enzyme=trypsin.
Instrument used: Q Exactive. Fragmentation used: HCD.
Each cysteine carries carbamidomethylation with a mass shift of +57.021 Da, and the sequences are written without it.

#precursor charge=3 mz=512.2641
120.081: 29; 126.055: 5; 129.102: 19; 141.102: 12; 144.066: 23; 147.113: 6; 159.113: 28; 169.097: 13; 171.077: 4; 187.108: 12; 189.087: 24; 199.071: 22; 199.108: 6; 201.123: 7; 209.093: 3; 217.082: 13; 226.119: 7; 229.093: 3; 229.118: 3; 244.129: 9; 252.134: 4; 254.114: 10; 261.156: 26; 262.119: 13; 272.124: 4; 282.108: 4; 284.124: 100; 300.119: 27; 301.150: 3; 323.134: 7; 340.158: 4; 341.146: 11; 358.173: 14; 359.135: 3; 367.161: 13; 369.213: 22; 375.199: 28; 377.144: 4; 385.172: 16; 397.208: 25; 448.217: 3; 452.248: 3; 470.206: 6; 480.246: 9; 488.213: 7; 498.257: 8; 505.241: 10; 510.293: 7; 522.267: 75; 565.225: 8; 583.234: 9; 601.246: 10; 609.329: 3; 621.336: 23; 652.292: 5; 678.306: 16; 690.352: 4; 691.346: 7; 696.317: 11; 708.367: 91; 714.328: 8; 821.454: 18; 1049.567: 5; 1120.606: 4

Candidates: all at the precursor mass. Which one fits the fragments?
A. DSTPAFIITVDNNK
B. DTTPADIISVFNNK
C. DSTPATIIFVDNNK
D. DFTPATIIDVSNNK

B, i.e. DTTPADIISVFNNK. Matched b and y ions by option: 4 for A, 13 for B, 3 for C and 3 for D.

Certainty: secure
Fragment annotation: 120.081 [imm(F)], 129.102 [y1-H2O], 141.102 [int. PA-CO], 147.113 [y1], 159.113 [int. SV-CO], 169.097 [int. PA], 187.108 [int. SV], 189.087 [a2], 199.071 [b2-H2O], 199.108 [int. TP], 201.123 [int. IS], 217.082 [b2], 229.093 [int. NN], 229.118 [int. DI], 244.129 [y2-NH3], 261.156 [y2], 262.119 [int. FN], 284.124 [int. PAD], 300.119 [b3-H2O], 358.173 [y3-NH3], 375.199 [y3], 385.172 [int. TPAD], 397.208 [int. PADI], 448.217 [int. SVFN], 505.241 [y4-NH3], 510.293 [int. PADII], 522.267 [y4], 583.234 [b6-H2O], 601.246 [b6], 609.329 [y11(2+)], 621.336 [y5], 690.352 [y6-H2O], 691.346 [y6-NH3], 696.317 [b7-H2O], 708.367 [y6], 714.328 [b7], 821.454 [y7], 1049.567 [y9], 1120.606 [y10]